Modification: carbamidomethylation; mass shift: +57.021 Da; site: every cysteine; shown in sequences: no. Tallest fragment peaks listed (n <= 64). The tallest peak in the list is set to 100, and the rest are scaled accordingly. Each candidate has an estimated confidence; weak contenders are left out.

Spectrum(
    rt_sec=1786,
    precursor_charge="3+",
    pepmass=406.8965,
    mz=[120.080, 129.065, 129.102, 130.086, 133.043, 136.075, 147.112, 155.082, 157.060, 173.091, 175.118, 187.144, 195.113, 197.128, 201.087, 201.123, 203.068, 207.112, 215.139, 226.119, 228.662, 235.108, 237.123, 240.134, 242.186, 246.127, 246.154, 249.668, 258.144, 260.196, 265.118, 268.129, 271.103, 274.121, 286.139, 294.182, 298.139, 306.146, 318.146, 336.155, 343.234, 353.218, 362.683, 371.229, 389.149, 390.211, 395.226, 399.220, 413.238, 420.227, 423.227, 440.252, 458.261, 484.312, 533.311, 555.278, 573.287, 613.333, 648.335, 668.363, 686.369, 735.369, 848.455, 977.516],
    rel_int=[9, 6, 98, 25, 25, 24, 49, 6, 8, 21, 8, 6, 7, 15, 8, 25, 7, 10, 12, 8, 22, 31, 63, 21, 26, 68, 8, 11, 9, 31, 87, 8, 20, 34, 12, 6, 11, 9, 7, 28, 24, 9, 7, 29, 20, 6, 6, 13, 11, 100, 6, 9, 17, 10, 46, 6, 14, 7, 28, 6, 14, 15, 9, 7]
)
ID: LKEISDICIK, probability 99%
PTMs: only the fixed ones
Chemical formula: C53H95N13O17S
Explained intensity: 45%
Bonds covered: 8 of 9
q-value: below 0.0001
From protein: Ribosome production factor 1 (RPF1, P38805)
Stretches of unproven order: L1-K2
Labelled peaks:
129.102	y1-18
130.086	y1-17
133.043	C(cam) immonium
147.112	y1
242.186	b2
260.196	y2
343.234	a3
353.218	b3-18
371.229	b3
389.149	internal DIC
420.227	y3
458.261	internal KEIS
484.312	b4
533.311	y4
648.335	y5
668.363	b6-18
686.369	b6
735.369	y6
848.455	y7

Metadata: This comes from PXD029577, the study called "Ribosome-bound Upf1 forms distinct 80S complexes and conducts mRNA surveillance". Sample: Saccharomyces cerevisiae. The sample: method: Orbitrap Fusion Lumos, C-terminal FLAG tag dataset. Proteolytic enzyme: trypsin.